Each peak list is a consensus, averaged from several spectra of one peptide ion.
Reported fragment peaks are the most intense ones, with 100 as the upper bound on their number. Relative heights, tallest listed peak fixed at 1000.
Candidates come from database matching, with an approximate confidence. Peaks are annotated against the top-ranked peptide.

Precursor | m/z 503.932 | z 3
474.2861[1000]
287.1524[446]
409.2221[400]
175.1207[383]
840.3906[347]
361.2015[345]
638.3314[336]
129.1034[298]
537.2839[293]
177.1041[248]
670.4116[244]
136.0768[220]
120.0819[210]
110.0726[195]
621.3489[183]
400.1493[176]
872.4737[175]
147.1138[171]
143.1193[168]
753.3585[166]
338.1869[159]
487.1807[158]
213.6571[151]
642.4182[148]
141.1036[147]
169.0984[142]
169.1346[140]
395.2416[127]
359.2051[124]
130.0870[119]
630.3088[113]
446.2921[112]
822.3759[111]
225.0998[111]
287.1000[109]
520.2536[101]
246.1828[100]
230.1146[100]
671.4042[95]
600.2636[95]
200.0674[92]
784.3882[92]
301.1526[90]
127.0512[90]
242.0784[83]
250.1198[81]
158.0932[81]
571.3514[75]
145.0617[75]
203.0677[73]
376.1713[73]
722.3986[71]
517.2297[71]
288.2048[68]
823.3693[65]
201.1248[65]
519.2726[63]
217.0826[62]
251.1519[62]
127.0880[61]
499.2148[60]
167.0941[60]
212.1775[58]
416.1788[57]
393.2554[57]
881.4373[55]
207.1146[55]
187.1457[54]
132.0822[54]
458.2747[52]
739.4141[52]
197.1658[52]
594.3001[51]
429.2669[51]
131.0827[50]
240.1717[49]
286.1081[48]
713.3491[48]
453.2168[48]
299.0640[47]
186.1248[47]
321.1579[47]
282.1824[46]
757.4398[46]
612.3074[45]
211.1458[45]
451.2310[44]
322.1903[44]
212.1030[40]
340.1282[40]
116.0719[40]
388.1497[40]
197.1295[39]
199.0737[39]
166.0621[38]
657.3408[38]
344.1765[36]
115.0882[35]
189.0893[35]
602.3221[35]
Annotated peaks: 175.1207 is y1 +R; 338.1869 is y2 +Y; 409.2221 is y3 +A; 537.2839 is y4 +Q; 638.3314 is y5 +T; 753.3585 is y6 +D; 840.3906 is y7 +S; 361.2015 is b2 +(cam)-FR; 474.2861 is b3 +I; 670.4116 is b5 +PV; 757.4398 is b6 +S; 872.4737 is b7 +D; 158.0932 is y1-NH3; 321.1579 is y2-NH3; 519.2726 is y4-H2O; 520.2536 is y4-NH3; 822.3759 is y7-H2O; 823.3693 is y7-NH3; 344.1765 is b2-NH3; 177.1041 is a1; 446.2921 is a3; 642.4182 is a5; 169.1346 is PV-CO internal; 189.0893 is DT-CO internal; 197.1295 is PV internal; 199.0737 is DT-H2O internal; 203.0677 is SD internal; 211.1458 is IP internal; 212.1030 is TQ-H2O internal; 217.0826 is DT internal; 230.1146 is TQ internal; 301.1526 is TQA internal; 416.1788 is DTQA internal; 120.0819 is imm. F; 136.0768 is imm. Y; 671.4042 is b5 iso1
Possible identities: {"(cam)-FRIPVSDTQAYR": 0.99}
Modifications: carbamidomethylation on the N-terminus
Chemical formula: C67H104N20O20
Intensity explained: 52%
Protein match: DNA-cytosine methyltransferase (dcm, P0AED9)
Location: 421-432
Species: Escherichia coli

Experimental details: Organism(s): Escherichia coli. Fragmentation by HCD.